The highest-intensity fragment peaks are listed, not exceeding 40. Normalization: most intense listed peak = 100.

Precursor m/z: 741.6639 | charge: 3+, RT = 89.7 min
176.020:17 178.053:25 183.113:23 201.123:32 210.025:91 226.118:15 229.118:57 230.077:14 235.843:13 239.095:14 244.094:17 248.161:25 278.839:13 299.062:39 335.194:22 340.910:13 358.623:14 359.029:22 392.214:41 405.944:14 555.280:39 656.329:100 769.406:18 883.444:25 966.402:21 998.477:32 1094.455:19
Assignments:
ion	m/z
y2	248.16
y3	335.19
y4	392.21
y5	555.28
y6	656.33
y7	769.41
y8	883.44
y9	998.48
b2	229.12
b8	966.40
b9	1094.46
a2	201.12
int DN	230.08
int DQ	244.09
Interpretation: LDSDKYEDQMDNITYGSTK [very high, 99%]
PTMs: none
Formula: C93H143N23O38S
Monoisotopic mass: 2221.9685 Da
Matched intensity: 60%
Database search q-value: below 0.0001
Organism: Leishmania tarentolae
Measured neutral mass: 2221.970 Da

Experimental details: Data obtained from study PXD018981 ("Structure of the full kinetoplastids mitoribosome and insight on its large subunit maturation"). The study's record names Leishmania tarentolae and Trypanosoma cruzi cruzi. Cryo-EM study of mitoribosomes purified from the kinetoplastid parasites Leishmania tarentolae and Trypanosoma cruzi. Proteomics of the purified mitoribosome samples identifies their protein composition. The two species are analysed separately, without a treatment comparison. The protease here was trypsin. How were the spectra acquired? On Q Exactive, using HCD.